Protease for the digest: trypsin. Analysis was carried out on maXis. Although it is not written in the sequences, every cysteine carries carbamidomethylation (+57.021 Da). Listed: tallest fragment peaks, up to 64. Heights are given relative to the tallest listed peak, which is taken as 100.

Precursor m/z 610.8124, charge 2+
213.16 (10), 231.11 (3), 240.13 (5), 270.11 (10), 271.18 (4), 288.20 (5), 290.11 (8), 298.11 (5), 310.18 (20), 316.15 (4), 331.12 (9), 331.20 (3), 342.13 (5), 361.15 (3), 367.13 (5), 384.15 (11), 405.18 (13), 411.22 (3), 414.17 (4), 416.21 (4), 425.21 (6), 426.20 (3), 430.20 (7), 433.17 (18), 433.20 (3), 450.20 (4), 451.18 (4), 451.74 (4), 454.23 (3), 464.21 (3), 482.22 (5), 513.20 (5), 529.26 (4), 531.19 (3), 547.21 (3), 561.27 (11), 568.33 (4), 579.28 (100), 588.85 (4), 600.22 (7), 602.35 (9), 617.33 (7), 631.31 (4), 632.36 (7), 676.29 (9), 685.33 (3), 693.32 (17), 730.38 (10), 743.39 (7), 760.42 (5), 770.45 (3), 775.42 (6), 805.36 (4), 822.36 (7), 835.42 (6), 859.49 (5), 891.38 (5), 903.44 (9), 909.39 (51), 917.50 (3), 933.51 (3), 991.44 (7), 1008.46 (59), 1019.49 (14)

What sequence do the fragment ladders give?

The precursor is at m/z 610.8124, its charge is 2+, and its neutral mass is 1219.610 Da.

From the C-terminus, the y series, with water plus one proton (19.018) as its origin:
y2 310.18: +291.16 = a gap, perhaps K + Y
y3 425.21: +115.03 = D
y4 482.22: +57.01 = G
y5 579.28: +97.06 = P
y6 693.32: +114.04 = N
y7 822.36: +129.04 = E
y8 909.39: +87.03 = S
y9 1008.46: +99.07 = V
Gap between the last y ion and the whole peptide (MH+): 212.16 = a gap, perhaps L/I + V

Combined: [212.16 Da]VSENPGD[291.16 Da]. These steps give only the mass of each gap.

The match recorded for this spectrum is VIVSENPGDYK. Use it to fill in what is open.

Gap 212.16 -> VI (212.152)
Gap 291.16 -> YK (291.158)
Whole peptide: calculated 1219.608 Da, measured 1219.610.

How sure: 99%
Marked peaks: 213.16 -> b2 | 270.11 -> int PGD | 310.18 -> y2 | 316.15 -> int VSE | 331.12 -> int SEN | 384.15 -> int NPGD | 425.21 -> y3 | 430.20 -> int VSEN | 433.17 -> int PGDY | 482.22 -> y4 | 579.28 -> y5 | 676.29 -> y6-NH3 | 693.32 -> y6 | 822.36 -> y7 | 891.38 -> y8-H2O | 909.39 -> y8 | 991.44 -> y9-NH3 | 1008.46 -> y9